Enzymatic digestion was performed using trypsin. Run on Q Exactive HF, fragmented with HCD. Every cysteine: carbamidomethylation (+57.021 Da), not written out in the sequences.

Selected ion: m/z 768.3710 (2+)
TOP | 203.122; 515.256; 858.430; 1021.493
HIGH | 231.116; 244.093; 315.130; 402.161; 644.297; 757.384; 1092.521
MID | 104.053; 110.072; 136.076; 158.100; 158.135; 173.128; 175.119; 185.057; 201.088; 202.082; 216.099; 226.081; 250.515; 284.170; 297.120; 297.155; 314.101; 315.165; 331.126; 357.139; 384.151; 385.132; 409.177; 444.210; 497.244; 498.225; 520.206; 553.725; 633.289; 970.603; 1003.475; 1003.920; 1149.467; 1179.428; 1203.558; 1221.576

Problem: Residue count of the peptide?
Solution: 13 residues in total.

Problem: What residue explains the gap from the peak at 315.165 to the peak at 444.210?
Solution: Peak-to-peak difference 129.045; matches glutamate (E), residue mass 129.043.

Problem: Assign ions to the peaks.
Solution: y1 = 175.119, y4 = 515.256, y5 = 644.297, y6 = 757.384, y7 = 858.430, y9 = 1092.521, y10 = 1221.576, b3 = 315.165, b4 = 444.210, b9 = 1021.493, y4-H2O = 497.244, y10-H2O = 1203.558, b3-H2O = 297.155, b5-NH3 = 498.225, b9-H2O = 1003.475, a2 = 173.128, internal EA = 201.088, internal SN = 202.082, internal NE-CO = 216.099, internal NE-H2O = 226.081, internal NE = 244.093, internal NEA-H2O = 297.120, internal NEA = 315.130, internal SNE = 331.126, internal SNEA = 402.161, imm(Y) = 136.076

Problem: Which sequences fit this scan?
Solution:
  LSNEAYTIEPNER - 99%

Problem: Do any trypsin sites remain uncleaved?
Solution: There are none.

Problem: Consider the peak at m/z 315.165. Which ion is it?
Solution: m/z 315.165 is due to b3, that is, the first 3 residues (LSN), charge 1+.